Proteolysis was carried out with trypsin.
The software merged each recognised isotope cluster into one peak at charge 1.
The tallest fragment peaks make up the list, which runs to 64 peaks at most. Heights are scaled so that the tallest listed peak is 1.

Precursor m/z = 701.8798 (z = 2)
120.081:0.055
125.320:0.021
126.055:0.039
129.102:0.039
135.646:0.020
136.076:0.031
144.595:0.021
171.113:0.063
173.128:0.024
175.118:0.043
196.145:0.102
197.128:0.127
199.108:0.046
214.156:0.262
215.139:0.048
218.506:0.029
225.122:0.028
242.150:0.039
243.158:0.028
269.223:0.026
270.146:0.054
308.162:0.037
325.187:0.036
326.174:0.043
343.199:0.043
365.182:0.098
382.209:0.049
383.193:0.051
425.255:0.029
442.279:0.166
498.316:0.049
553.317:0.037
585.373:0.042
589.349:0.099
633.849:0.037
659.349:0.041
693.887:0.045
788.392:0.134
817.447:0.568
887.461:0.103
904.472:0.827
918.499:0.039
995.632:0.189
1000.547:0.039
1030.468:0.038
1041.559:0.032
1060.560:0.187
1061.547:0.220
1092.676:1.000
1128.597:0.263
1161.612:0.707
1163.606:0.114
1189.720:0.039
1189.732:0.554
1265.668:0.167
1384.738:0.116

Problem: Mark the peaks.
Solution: 175.12: y(1)+, 442.28: y(4)+, 589.35: y(5)+, 817.45: y(7)+, 904.47: y(8)+, 1060.56: y(10)+, 1161.61: y(11)+, 242.15: b(2)+, 343.20: b(3)+, 425.26: y(4)-NH3+, 887.46: y(8)-NH3+, 225.12: b(2)-NH3+, 325.19: b(3)-H2O+, 326.17: b(3)-NH3+, 382.21: b(4)-H2O+, 383.19: b(4)-NH3+, 214.16: a(2)+, 171.11: int LG, 197.13: int LT-H2O, 215.14: int LT, 120.08: imm. F

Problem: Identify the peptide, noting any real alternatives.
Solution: QLTGVSPMFPLGR
Estimated probability: 99%

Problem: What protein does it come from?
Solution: Acyltransferase (LOC113500638, A0A6G6C3Q7, Trichoplusia ni), residues 275 to 287.